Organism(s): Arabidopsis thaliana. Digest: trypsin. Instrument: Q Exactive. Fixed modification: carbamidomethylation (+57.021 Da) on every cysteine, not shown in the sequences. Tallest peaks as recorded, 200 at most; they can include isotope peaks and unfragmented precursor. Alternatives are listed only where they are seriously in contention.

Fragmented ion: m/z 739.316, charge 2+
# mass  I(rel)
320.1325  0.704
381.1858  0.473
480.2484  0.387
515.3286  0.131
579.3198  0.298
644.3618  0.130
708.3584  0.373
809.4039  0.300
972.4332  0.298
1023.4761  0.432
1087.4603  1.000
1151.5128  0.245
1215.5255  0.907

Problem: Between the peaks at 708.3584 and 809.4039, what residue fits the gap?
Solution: The separation is 101.0455, consistent with threonine (T) at residue mass 101.0477.

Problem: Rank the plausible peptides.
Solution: FDGADM[Dioxidation]TEVVM[Oxidation]SK, 90%

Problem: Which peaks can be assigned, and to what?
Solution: 1087.4603 = y9, 1215.5255 = y11, 381.1858 = y3, 480.2484 = y4, 708.3584 = y6, 809.4039 = y7, 972.4332 = y8, 579.3198 = y5, 644.3618 = y6-CH4SO